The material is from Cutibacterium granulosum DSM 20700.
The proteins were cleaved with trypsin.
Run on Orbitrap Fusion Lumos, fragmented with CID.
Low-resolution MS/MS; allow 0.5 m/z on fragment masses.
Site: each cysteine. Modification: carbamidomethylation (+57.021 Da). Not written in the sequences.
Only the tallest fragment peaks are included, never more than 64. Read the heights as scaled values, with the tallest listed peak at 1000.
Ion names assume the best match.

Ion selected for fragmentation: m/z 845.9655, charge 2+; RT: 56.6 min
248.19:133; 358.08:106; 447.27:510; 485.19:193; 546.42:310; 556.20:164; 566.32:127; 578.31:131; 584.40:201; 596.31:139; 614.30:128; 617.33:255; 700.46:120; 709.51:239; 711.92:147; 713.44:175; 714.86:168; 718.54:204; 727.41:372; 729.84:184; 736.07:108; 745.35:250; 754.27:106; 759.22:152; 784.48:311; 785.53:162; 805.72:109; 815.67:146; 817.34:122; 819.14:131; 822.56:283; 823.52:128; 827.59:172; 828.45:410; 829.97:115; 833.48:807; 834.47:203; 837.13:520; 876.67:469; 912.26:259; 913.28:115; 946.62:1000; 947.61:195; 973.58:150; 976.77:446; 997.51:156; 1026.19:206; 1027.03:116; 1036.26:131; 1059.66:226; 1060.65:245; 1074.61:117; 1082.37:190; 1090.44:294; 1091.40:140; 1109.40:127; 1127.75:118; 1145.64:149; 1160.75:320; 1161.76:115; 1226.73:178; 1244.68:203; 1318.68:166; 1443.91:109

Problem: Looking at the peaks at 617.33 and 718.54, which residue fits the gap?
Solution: Measured gap 101.21 versus residue mass 101.05: a match to threonine (T).

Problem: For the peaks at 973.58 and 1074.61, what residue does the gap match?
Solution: Observed difference: 101.03. Matching residue: threonine (T). Residue mass: 101.05.

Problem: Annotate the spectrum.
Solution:
- 946.62: y9
- 833.48: y8
- 837.13: prec-H2O++
- 447.27: y4
- 727.41: b8-H2O
- 1160.75: y11
- 546.42: y5
- 617.33: y6
- 745.35: b8
- 1059.66: y10
- 718.54: y7
- 1244.68: b13
- 834.47: y8 iso1
- 947.61: y9 iso1
- 1226.73: b13-H2O
- 1318.68: y13
- 973.58: b10
- 1145.64: b12
- 248.19: y2
- 614.30: b7-H2O
- 700.46: y7-H2O
- 1127.75: b12-H2O
- 1074.61: b11
- 1161.76: y11 iso1
- 1443.91: b15

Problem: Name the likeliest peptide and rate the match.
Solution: TLSAGTTLLDTAVAQTK (0.99)

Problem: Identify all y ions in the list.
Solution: y2, y4, y5, y6, y7, y8, y9, y10, y11 and y13.

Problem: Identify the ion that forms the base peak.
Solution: For m/z 946.62, the assignment is y9: the last 9 residues (LDTAVAQTK), charge 1+.

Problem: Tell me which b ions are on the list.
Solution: b8, b10, b11, b12, b13 and b15.